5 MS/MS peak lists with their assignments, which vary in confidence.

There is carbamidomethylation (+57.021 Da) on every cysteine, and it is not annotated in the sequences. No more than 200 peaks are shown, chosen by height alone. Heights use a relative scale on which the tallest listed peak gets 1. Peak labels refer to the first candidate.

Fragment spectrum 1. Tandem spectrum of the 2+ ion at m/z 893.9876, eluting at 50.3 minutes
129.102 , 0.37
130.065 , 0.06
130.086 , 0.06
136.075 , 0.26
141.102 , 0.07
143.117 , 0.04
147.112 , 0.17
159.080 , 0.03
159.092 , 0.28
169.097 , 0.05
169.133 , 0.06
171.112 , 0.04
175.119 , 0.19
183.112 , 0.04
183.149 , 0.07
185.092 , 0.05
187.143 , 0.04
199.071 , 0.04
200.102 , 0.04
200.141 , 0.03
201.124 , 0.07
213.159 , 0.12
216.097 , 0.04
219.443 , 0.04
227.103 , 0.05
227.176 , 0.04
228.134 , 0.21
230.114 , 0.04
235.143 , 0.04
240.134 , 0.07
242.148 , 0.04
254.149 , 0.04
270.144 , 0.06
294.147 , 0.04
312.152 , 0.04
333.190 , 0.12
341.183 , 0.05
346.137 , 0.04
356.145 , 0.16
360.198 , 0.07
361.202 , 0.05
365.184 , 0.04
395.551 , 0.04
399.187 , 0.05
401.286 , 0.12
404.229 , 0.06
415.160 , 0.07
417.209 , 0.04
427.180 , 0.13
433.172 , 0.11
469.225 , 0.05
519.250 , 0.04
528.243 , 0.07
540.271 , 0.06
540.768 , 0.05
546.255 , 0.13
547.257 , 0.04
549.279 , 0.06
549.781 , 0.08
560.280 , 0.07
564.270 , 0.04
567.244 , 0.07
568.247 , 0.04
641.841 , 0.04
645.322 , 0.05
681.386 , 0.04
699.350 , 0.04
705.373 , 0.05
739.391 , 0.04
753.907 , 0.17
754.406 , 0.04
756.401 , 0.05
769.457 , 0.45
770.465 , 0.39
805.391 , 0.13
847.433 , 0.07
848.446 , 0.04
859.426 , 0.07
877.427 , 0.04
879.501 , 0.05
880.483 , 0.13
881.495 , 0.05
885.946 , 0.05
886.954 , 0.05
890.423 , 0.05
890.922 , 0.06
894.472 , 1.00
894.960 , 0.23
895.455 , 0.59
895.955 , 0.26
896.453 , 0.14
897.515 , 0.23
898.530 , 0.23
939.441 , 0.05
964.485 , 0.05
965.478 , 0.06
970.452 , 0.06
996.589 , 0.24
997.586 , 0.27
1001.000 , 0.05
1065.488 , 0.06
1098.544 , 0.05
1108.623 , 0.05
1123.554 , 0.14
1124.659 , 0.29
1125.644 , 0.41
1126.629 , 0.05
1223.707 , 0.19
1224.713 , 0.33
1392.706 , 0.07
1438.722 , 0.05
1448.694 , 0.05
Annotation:
ion	m/z
y1	175.119
b2-H2O	199.071
int. PGV	254.149
b3-H2O	346.137
y3	401.286
b4-H2O	433.172
b5-H2O	546.255
b5-H2O M+1	547.257
b5	564.270
b6-H2O	645.322
y7	769.457
y7 M+1	770.465
y8-H2O	879.501
y8-NH3	880.483
y8	897.515
y9	996.589
y9 M+1	997.586
b10-NH3	1098.544
y10	1124.659
y11	1223.707
Candidate sequences:
  ESFSLVQVQPGVDIIR - 0.90
Protein: Large proline-rich protein BAG6 (BAG6, P46379) | Species: Homo sapiens

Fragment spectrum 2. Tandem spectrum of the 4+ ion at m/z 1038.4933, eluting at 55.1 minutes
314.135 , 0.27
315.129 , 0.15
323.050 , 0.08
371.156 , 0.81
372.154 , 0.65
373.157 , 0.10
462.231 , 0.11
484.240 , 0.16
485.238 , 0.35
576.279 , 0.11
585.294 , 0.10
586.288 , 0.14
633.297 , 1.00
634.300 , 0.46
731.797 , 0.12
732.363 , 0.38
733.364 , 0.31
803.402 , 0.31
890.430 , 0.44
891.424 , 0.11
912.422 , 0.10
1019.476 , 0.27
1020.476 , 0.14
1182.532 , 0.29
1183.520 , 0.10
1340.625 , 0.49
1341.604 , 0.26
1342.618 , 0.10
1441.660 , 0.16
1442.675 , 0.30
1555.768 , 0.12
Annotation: no ion series assigned
Candidate sequences: unknown

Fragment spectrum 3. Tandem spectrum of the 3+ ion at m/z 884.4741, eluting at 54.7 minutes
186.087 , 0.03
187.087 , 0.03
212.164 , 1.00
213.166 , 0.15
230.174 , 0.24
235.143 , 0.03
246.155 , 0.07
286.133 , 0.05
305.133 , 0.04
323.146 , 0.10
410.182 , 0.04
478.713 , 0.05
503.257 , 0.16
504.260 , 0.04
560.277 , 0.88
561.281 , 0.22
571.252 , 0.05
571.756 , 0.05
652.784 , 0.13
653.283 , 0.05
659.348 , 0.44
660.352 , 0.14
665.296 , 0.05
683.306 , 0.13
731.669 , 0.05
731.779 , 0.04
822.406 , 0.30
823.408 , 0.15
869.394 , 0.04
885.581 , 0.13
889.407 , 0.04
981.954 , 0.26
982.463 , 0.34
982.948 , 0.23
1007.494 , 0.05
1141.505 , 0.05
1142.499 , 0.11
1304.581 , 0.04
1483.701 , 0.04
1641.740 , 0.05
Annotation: no ion series assigned
Candidate sequences: unknown

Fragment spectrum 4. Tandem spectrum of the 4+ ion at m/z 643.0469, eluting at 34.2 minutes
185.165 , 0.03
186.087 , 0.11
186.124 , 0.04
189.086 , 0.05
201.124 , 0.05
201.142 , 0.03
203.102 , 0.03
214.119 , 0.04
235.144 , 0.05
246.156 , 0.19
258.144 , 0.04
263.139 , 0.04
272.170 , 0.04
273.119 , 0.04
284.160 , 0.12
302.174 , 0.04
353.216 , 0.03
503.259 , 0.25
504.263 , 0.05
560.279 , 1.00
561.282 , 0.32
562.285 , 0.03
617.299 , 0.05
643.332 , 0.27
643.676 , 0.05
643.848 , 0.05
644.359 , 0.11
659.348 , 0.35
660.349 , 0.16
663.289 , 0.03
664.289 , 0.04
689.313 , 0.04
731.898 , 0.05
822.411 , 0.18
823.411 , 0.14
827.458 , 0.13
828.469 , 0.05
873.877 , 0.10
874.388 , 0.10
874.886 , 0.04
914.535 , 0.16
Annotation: no ion series assigned
Candidate sequences: no reliable match

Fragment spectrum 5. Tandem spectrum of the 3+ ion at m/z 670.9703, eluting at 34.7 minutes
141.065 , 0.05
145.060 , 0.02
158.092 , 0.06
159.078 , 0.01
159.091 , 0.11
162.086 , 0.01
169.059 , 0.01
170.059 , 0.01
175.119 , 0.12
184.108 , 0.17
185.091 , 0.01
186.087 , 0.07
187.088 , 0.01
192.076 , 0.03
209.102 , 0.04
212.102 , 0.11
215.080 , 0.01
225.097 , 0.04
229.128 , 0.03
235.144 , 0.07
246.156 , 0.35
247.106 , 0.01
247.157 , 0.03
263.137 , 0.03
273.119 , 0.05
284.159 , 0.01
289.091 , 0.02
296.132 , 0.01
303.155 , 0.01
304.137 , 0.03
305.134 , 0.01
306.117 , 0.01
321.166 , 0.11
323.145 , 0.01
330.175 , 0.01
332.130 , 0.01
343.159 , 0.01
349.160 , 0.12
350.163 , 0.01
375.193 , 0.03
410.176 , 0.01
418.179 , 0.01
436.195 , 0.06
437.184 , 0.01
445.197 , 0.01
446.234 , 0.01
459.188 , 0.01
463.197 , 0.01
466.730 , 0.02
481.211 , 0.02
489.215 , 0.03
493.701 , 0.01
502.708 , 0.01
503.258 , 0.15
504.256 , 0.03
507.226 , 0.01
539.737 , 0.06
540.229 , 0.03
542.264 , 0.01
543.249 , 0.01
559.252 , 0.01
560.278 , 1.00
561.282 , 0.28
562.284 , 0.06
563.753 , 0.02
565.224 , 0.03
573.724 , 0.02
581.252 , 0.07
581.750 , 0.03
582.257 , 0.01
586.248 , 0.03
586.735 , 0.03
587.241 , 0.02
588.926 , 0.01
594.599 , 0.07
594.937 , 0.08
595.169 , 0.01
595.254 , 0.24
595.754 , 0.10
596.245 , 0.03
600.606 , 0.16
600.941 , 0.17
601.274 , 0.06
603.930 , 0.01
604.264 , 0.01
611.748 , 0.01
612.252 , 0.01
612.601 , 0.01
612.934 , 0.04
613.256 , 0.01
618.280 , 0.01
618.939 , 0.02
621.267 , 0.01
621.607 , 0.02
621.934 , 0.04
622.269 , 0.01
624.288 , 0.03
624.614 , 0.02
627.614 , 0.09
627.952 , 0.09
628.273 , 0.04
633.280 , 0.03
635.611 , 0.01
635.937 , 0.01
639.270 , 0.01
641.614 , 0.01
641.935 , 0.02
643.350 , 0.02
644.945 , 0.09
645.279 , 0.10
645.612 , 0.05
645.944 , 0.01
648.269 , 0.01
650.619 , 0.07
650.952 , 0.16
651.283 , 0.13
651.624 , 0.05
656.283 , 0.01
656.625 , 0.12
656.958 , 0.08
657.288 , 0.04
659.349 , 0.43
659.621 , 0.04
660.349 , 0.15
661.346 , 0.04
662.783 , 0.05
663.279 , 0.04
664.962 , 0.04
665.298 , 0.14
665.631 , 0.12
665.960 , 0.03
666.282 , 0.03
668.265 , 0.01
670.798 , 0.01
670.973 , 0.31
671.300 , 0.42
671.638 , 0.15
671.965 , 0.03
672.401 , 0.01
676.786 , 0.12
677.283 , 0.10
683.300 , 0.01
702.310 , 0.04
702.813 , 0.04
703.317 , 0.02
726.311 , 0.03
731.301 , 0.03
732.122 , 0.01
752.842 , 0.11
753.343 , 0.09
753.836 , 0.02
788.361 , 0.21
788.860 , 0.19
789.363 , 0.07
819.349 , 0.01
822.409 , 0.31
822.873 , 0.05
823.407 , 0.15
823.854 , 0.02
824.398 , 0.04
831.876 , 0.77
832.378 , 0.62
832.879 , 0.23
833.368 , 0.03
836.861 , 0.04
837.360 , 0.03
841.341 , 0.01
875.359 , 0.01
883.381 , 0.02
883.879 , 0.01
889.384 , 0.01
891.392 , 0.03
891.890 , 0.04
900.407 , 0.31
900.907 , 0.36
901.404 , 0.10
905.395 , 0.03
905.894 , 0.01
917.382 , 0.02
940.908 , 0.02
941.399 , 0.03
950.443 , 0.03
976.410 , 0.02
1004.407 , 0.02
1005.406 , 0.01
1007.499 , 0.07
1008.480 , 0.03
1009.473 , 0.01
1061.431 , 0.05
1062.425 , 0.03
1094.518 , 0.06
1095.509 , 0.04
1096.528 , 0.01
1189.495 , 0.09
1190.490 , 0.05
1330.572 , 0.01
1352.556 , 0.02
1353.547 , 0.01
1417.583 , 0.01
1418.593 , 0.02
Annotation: no ion series assigned
Candidate sequences: no peptide assigned

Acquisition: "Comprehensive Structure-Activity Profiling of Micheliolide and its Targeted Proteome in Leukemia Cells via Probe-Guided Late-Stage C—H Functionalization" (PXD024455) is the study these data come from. Derived from Homo sapiens. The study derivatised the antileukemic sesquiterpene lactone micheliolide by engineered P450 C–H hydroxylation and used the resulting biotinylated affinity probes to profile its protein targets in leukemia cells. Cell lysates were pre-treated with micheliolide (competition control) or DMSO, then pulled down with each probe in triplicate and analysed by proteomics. Conditions of this sample: strain: M9-ENL1; material: cell lysate; extract: neutravidin pull-down with biotinylated micheliolide probe. The digest was prepared with trypsin. Spectra from Q Exactive Plus, fragmentation method HCD.